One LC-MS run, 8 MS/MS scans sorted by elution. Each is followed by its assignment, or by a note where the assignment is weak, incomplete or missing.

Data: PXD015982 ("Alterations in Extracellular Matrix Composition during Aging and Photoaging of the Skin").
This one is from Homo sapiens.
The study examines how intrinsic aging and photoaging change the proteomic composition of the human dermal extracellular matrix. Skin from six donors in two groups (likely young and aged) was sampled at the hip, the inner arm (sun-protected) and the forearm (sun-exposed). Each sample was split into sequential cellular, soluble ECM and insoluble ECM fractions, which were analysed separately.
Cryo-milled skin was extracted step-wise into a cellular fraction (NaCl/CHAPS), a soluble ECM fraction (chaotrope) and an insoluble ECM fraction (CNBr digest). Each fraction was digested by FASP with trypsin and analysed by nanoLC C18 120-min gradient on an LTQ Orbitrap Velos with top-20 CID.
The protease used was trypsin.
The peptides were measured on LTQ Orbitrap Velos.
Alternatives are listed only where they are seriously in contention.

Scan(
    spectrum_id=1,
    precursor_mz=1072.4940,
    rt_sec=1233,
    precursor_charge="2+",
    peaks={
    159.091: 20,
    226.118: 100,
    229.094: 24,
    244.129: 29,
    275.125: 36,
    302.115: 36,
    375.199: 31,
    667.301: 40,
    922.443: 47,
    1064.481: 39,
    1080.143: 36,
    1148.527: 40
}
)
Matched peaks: 159.091 (W immonium) | 229.094 (internal NN) | 244.129 (y2-NH3) | 275.125 (internal HH) | 302.115 (b2) | 375.199 (y3) | 667.301 (y5) | 1148.527 (y9)
Proposed peptide: WDTNKVDHHTDKYENNK
Assignment confidence: 90%
Molecular formula: C92H134N28O32; Monoisotopic mass: 2142.9719 Da

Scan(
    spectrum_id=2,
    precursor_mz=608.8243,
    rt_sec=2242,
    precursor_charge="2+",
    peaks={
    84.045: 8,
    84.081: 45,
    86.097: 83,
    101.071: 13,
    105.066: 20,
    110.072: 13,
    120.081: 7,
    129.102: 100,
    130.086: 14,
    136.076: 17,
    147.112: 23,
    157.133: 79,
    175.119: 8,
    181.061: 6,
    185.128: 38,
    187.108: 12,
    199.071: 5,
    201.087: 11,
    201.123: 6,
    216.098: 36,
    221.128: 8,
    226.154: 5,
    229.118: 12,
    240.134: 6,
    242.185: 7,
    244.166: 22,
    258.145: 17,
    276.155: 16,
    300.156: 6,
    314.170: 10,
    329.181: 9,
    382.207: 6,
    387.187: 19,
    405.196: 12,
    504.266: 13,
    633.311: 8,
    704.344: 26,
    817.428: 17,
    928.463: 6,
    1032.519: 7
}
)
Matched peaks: 84.045 (E-H2O immonium) | 84.081 (K-NH3 immonium) | 86.097 (L/I immonium) | 101.071 (Q immonium) | 129.102 (y1-H2O) | 130.086 (y1-NH3) | 147.112 (y1) | 157.133 (a2) | 185.128 (b2) | 201.087 (internal AE) | 201.123 (internal LS) | 216.098 (internal SQ) | 229.118 (internal EV) | 244.166 (a3) | 258.145 (y2-H2O) | 276.155 (y2) | 300.156 (internal AEV) | 314.170 (internal LAE) | 329.181 (internal LSQ) | 382.207 (b4-H2O) | 387.187 (y3-H2O) | 405.196 (y3) | 504.266 (y4) | 633.311 (y5) | 704.344 (y6) | 817.428 (y7) | 928.463 (y8-NH3) | 1032.519 (y9)
Proposed peptide: ALSQLAEVEEK
Assignment confidence: 99%
Molecular formula: C52H89N13O20; Monoisotopic mass: 1215.6347 Da

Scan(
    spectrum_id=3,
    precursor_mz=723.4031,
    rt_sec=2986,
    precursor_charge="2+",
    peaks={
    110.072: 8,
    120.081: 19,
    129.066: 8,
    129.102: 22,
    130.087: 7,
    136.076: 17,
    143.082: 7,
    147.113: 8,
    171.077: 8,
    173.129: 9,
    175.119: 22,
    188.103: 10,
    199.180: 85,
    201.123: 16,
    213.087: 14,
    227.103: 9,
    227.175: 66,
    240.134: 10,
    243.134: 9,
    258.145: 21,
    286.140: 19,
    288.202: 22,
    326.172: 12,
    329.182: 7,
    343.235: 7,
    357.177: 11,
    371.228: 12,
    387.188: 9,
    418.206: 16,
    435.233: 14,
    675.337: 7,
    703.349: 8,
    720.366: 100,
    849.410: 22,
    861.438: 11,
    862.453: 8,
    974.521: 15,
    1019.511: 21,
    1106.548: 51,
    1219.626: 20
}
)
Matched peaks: 136.076 (Y immonium) | 173.129 (internal IS-CO) | 175.119 (y1) | 199.180 (a2) | 201.123 (internal IS) | 227.103 (internal EP) | 227.175 (b2) | 240.134 (internal ISG-H2O) | 243.134 (internal LE) | 258.145 (internal ISG) | 286.140 (internal PST) | 371.228 (internal LISG) | 387.188 (internal SGLE) | 418.206 (y3-NH3) | 435.233 (y3) | 703.349 (y6-NH3) | 720.366 (y6) | 849.410 (y7) | 1019.511 (y9) | 1106.548 (y10) | 1219.626 (y11)
Proposed peptide: ILISGLEPSTPYR
Assignment confidence: 99%
Molecular formula: C66H108N16O20; Monoisotopic mass: 1444.7926 Da

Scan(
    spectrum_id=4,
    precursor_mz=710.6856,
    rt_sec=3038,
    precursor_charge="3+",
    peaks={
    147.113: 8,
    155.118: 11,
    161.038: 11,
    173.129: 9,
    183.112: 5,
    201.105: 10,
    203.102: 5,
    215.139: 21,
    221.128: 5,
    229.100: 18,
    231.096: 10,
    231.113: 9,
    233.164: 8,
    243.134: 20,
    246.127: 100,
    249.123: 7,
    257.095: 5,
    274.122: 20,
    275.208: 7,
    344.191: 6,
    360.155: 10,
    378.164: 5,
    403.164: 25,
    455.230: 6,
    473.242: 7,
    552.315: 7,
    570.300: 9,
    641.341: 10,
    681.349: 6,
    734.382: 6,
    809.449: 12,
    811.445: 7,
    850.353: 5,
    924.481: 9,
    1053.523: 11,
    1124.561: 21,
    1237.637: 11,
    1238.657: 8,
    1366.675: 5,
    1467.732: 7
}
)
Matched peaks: 147.113 (y1) | 203.102 (internal TE-CO) | 215.139 (internal LE-CO) | 221.128 (internal FT-CO) | 231.096 (internal TE) | 231.113 (internal FT-H2O) | 243.134 (internal LE) | 246.127 (a2) | 249.123 (internal FT) | 274.122 (b2) | 275.208 (y2) | 360.155 (internal FTE-H2O) | 378.164 (internal FTE) | 403.164 (b3) | 552.315 (y4) | 681.349 (y5) | 734.382 (y12++) | 809.449 (y6) | 924.481 (y7) | 1053.523 (y8) | 1124.561 (y9) | 1237.637 (y10) | 1366.675 (y11) | 1467.732 (y12)
Proposed peptide: C[+57.0215]LELFTELAEDKENYKK
Assignment confidence: 99%
Molecular formula: C94H148N22O32S; Monoisotopic mass: 2129.0351 Da

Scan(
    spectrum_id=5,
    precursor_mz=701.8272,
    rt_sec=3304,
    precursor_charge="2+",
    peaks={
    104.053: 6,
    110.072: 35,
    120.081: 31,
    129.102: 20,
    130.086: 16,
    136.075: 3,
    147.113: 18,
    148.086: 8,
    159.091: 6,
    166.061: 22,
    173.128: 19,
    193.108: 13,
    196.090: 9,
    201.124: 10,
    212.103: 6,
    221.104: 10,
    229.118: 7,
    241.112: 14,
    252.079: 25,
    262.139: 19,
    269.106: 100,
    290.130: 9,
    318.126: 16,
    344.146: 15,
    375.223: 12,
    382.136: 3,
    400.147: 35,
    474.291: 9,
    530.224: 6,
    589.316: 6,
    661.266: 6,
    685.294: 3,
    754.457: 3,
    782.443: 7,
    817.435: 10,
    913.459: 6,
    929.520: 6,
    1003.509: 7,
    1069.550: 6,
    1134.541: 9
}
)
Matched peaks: 104.053 (M immonium) | 110.072 (H immonium) | 129.102 (y1-H2O) | 130.086 (y1-NH3) | 147.113 (y1) | 159.091 (W immonium) | 201.124 (internal VE-CO) | 229.118 (internal VE) | 241.112 (a2) | 262.139 (y2) | 269.106 (b2) | 290.130 (internal MW-CO) | 318.126 (internal MW) | 344.146 (internal VED) | 375.223 (y3) | 382.136 (b3-H2O) | 400.147 (b3) | 474.291 (y4) | 530.224 (internal WVED) | 589.316 (y5) | 685.294 (b5) | 817.435 (y7) | 1003.509 (y8) | 1134.541 (y9)
Proposed peptide: MHMWVEDVLDK
Assignment confidence: 99%
Molecular formula: C62H95N15O18S2; Monoisotopic mass: 1401.6421 Da

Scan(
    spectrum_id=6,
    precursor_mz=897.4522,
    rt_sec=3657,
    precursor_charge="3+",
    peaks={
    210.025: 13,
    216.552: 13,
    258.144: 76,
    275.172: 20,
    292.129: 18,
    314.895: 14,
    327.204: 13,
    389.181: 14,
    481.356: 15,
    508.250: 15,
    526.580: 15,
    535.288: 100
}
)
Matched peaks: 258.144 (b3) | 275.172 (y2) | 292.129 (internal YQ) | 389.181 (internal PYQ) | 535.288 (y4)
Proposed peptide: SGIYQVGYDDKLSC[+57.0215]TILEIPYQK
Assignment confidence: 60%

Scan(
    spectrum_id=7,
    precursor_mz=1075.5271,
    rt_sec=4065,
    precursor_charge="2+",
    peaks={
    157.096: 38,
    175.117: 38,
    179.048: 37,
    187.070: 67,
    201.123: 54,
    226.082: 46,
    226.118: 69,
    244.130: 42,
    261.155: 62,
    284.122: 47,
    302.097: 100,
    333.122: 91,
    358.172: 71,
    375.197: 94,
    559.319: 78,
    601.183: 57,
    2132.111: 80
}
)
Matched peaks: 187.070 (b2) | 244.130 (y2-NH3) | 261.155 (y2) | 302.097 (b3) | 358.172 (y3-NH3) | 375.197 (y3) | 559.319 (y5)
Proposed peptide: GEDGEMVKLENLFEALNNK
Assignment confidence: 90%
Molecular formula: C92H148N24O33S; Monoisotopic mass: 2149.0361 Da

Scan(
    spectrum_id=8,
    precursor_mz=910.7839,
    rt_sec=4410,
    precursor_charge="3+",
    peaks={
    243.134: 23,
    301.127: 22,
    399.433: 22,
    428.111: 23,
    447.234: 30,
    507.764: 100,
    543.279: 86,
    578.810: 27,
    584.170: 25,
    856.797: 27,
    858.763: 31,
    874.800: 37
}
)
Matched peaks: 243.134 (b2) | 301.127 (internal HY) | 447.234 (y3) | 507.764 (b9++) | 543.279 (b10++)
Proposed peptide: LELVHHGPMAVAFEVYDDFLHYK
Assignment confidence: 60%